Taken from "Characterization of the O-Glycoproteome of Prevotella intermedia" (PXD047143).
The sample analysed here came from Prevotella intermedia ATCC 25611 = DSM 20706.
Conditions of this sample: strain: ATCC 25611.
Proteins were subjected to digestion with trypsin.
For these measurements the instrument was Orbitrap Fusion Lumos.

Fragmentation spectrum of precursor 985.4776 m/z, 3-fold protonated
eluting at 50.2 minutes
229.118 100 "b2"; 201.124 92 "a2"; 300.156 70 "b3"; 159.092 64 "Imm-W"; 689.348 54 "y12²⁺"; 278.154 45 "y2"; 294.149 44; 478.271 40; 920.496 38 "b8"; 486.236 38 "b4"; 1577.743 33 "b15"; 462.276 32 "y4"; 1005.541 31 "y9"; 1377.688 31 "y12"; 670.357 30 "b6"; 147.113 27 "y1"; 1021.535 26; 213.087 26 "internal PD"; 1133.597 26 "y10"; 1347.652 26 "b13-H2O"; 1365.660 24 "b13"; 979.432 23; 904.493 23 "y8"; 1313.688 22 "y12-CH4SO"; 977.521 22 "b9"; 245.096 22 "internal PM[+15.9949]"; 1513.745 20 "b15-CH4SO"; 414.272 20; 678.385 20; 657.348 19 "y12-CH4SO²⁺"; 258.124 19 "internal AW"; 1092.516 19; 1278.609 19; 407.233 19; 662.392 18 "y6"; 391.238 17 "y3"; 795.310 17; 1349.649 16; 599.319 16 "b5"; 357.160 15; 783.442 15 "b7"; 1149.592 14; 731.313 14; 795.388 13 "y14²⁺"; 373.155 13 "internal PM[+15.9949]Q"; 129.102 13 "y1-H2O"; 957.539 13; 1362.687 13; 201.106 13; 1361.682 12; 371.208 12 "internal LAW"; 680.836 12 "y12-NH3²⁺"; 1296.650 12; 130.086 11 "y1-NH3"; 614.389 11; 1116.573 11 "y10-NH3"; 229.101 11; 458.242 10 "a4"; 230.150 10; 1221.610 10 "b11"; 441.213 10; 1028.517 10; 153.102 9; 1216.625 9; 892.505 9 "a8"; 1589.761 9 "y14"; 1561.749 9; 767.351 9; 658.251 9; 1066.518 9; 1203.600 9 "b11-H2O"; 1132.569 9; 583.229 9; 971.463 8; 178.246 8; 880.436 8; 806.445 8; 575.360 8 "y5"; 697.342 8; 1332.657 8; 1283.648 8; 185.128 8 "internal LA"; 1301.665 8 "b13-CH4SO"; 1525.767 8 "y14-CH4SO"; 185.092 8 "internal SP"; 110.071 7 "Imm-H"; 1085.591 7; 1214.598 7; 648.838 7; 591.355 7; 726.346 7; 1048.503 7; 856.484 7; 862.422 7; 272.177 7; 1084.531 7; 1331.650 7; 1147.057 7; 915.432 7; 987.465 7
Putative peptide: DLAWIALHGPM[+15.9949]GSPDPM[+15.9949]QTNQSIAIMK, uncertain, 60%; else DLAWIALHGPM[+15.9949]GSPDPMQTNQSIAIM[+15.9949]K, uncertain, 40%
These differ only in where the modification sits.